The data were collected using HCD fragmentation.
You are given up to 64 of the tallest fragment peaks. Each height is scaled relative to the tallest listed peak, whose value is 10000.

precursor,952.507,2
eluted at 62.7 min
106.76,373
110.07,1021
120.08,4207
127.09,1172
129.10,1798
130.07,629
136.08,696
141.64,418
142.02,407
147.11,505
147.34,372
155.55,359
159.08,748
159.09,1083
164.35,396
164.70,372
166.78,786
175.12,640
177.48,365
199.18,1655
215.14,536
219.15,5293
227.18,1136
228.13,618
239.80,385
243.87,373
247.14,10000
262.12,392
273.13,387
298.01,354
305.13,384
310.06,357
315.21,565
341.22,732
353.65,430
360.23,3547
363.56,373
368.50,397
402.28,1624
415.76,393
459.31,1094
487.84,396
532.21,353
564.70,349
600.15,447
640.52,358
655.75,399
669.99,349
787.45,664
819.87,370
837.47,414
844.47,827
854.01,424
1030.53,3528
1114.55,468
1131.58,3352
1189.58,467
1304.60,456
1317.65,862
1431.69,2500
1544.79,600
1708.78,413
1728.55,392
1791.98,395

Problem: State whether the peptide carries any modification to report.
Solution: No, nothing to report.

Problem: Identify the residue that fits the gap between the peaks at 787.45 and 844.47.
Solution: For a gap of 57.02, the match is glycine (G), with residue mass 57.02.

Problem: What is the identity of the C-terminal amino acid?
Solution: Glycine (G)

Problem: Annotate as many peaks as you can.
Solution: 459.31 y4, 787.45 y7, 844.47 y8, 1030.53 y10, 1131.58 y11, 1317.65 y12, 1431.69 y13, 247.14 b2, 360.23 b3, 1544.79 b14, 1114.55 y11-NH3, 219.15 a2, 159.08 internal-TG, 199.18 internal-LI-CO, 227.18 internal-LI, 228.13 internal-IN, 341.22 internal-LIN, 120.08 immonium F, 159.09 immonium W

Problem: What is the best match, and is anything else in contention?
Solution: FVLINWTGEGVNDVRKG
Estimated confidence: confident

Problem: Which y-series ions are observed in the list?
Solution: y4, y7, y8, y10, y11, y12 and y13.

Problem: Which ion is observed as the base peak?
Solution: The identity of the m/z 247.14 peak is b2: the first 2 residues (FV), charge 1+.

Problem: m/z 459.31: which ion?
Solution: m/z 459.31 is assigned as y4, that is, the last 4 residues (VRKG), charge 1+.